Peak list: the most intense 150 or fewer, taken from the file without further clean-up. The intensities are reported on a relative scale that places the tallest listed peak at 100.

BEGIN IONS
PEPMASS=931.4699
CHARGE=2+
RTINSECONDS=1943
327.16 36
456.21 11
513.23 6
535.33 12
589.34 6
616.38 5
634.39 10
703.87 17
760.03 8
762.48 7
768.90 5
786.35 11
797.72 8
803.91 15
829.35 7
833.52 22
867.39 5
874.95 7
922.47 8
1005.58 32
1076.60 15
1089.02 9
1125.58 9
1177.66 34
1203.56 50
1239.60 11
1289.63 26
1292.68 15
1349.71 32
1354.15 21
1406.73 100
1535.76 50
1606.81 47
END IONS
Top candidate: [Acetyl]-AAAAEGGDTAGDAKVGFLAK
Confidence: strong, 90%
Monoisotopic mass: 1860.9218 Da | Error: +1.9 ppm | Bond coverage: 13 of 19 | Neutral mass: 1860.925 Da | Order taken from the database: G11-D12, G16-K20
Fragment ions: 535.33 is y5, 634.39 is y6, 762.48 is y7, 833.52 is y8, 1005.58 is y10, 1076.60 is y11, 1177.66 is y12, 589.34 is y12²⁺, 1292.68 is y13, 1349.71 is y14, 1406.73 is y15, 703.87 is y15²⁺, 1535.76 is y16, 1606.81 is y17, 803.91 is y17²⁺, 874.95 is y19²⁺, 327.16 is b4, 456.21 is b5, 513.23 is b6, 922.47 is parent-H2O²⁺

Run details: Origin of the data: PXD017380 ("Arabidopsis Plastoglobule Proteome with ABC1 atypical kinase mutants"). Taxonomy: Arabidopsis thaliana. Recorded for this sample: strain: Col-0; time: 2.5 weeks growth; medium: soil, 16 hour photoperiod. The digesting enzyme was trypsin. Spectra were acquired on Q Exactive.